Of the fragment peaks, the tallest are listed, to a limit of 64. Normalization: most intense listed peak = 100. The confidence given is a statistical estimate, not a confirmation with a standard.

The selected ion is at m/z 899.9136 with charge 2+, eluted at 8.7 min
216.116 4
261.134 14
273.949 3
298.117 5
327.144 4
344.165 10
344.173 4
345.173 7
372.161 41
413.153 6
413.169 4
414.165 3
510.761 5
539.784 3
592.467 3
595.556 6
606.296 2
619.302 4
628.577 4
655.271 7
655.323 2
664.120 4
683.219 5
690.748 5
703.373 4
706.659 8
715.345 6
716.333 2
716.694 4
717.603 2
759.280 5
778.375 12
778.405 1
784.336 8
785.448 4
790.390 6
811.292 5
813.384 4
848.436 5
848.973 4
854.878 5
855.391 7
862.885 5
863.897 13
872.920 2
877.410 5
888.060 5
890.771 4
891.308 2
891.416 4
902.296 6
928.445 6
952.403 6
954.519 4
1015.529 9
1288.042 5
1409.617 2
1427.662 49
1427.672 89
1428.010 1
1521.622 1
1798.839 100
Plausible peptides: {"(+57.02)-WQPGEEPAGSVVQDSR": "very weak, 35%"}
Precursor neutral mass: 1797.813 Da
Peak labels:
216.116 4 a1
261.134 14 n/a
273.949 3 n/a
298.117 5 n/a
327.144 4 n/a
344.165 10 n/a
344.173 4 a2
345.173 7 n/a
372.161 41 b2
413.153 6 n/a
413.169 4 n/a
414.165 3 n/a
510.761 5 n/a
539.784 3 n/a
592.467 3 n/a
595.556 6 n/a
606.296 2 n/a
619.302 4 n/a
628.577 4 n/a
655.271 7 b5
655.323 2 n/a
664.120 4 n/a
683.219 5 n/a
690.748 5 n/a
703.373 4 y6
706.659 8 n/a
715.345 6 n/a
716.333 2 n/a
716.694 4 n/a
717.603 2 n/a
759.280 5 n/a
778.375 12 y15^2
778.405 1 n/a
784.336 8 b6
785.448 4 n/a
790.390 6 y7
811.292 5 n/a
813.384 4 n/a
848.436 5 n/a
848.973 4 n/a
854.878 5 n/a
855.391 7 n/a
862.885 5 n/a
863.897 13 n/a
872.920 2 n/a
877.410 5 n/a
888.060 5 n/a
890.771 4 n/a
891.308 2 n/a
891.416 4 parent-17^2
902.296 6 n/a
928.445 6 n/a
952.403 6 b8
954.519 4 n/a
1015.529 9 y10
1288.042 5 n/a
1409.617 2 n/a
1427.662 49 n/a
1427.672 89 y14
1428.010 1 n/a
1521.622 1 n/a
1798.839 100 parent

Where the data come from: The specimen is from Mus musculus. Proteins were cut into peptides with trypsin.